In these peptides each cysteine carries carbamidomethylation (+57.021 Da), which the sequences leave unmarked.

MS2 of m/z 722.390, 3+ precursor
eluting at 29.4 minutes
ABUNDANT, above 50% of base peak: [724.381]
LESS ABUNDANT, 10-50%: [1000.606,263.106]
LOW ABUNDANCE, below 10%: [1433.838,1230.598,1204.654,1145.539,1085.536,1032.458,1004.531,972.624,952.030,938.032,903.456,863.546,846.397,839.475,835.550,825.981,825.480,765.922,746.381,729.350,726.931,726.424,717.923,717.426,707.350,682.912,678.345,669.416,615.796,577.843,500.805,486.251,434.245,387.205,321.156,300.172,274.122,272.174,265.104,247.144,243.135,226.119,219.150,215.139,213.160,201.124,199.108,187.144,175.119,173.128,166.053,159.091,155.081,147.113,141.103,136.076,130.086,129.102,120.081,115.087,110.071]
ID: RIINLGPVHPGPLSPEPQPM(+15.99)
Certainty: fairly confident, 90%
Could also be: nothing close
Mods: oxidation on M20 | Molecular formula: C97H157N27O27S | Intensity explained: 35% | Bond coverage: 8 of 19 | Termini: one end was not made by the enzyme | Residues whose order the peaks leave open: R1-V8, P10-G11, P12-L13, P15-E16, P17-Q18
Labelled peaks:
- 263.106: y(2)
- 1000.606: b(9)
- 166.053: y(1)
- 199.108: y(2)-CH4SO
- 839.475: b(16)^2
- 717.923: b(14)-H2O^2 13C
- 110.071: immonium H
- 952.030: b(18)^2
- 863.546: b(8)
- 717.426: b(14)-H2O^2
- 577.843: b(11)^2
- 726.931: b(14)^2 13C
- 726.424: b(14)^2
- 835.550: a(8)
- 500.805: b(9)^2
- 682.912: b(13)^2
- 1433.838: b(14)-H2O

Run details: This one is from Homo sapiens. Sample details: strain: U2OS; material: cells; genotype: TMEM55B wild type-GFP expression (adenovirus); extract: GFP pull-down, gel band, chymotrypsin digest. Spectra were recorded on Orbitrap Fusion Lumos using HCD fragmentation.